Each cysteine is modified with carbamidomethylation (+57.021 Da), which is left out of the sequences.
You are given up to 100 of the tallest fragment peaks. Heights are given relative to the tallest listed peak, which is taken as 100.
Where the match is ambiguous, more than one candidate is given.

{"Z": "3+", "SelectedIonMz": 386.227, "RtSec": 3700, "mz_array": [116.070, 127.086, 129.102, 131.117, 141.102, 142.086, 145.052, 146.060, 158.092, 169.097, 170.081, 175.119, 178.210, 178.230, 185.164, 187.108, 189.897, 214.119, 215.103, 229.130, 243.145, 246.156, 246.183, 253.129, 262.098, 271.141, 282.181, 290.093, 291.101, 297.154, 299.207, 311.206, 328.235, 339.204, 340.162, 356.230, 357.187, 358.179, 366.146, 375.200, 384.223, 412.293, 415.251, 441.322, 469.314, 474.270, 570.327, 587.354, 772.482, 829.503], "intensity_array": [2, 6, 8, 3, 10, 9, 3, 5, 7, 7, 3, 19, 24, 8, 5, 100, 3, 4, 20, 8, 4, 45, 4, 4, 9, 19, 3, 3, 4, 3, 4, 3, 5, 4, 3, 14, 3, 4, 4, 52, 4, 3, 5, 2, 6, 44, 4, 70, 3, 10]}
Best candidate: DVLK[GG]LVEAR
How sure: very high, 99%
Modifications: a diglycine remnant of ubiquitin on K4
Bond coverage: 7 of 8
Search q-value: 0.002
From protein: Importin subunit beta-1 (KPNB1, Q14974)
Protein positions: 832-840
Ions assigned:
* 158.092 = y1-NH3
* 175.119 = y1
* 187.108 = a2
* 215.103 = b2
* 229.130 = y2-NH3
* 246.156 = y2
* 328.235 = int(LK[GG]-CO)
* 356.230 = int(LK[GG])
* 357.187 = y3-H2O
* 358.179 = y3-NH3
* 375.200 = y3
* 415.251 = y6++
* 469.314 = int(LK[GG]L)
* 474.270 = y4
* 570.327 = b4
* 587.354 = y5

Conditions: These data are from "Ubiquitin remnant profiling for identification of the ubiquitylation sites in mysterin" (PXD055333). Sample origin: Homo sapiens. Recorded for this sample: strain: HEK293T; material: cells; extract: K-ε-GG ubiquitin remnant peptide enrichment. Peptides were generated by digestion with trypsin. How were the spectra acquired? On Orbitrap Fusion Lumos, using HCD.